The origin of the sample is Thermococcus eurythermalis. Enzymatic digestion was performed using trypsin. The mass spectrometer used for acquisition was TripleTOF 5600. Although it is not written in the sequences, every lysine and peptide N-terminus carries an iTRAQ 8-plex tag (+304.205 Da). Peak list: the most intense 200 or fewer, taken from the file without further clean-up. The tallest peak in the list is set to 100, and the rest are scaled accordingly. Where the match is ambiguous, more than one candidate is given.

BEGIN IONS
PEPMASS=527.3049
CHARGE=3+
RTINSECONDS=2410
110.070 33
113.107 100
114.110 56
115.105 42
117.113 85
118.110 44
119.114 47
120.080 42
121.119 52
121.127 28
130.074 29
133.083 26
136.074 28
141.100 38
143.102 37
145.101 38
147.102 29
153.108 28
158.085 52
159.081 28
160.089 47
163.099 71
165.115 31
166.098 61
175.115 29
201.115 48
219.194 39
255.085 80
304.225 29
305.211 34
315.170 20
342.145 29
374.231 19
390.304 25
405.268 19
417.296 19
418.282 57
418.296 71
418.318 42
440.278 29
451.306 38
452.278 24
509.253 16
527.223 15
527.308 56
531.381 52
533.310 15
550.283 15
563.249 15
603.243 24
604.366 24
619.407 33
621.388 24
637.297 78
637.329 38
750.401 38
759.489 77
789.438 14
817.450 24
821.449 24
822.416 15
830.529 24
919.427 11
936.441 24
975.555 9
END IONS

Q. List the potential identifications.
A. IILDALGQYNR
Confidence in the match: confident, 99%

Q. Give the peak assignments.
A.
  637.297 y5+
  750.401 y6+
  936.441 y8+
  418.296 b1+
  531.381 b2+
  759.489 b4+
  830.529 b5+
  563.249 y4-NH3+
  919.427 y8-NH3+
  390.304 a1+
  527.308 p+++
  136.074 immonium Y
  305.211 intact tag
  113.107 tag reporter
  114.110 tag reporter
  115.105 tag reporter
  117.113 tag reporter
  118.110 tag reporter
  119.114 tag reporter
  121.119 tag reporter

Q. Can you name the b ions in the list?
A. b1, b2, b4 and b5.

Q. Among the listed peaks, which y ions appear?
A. y5, y6 and y8.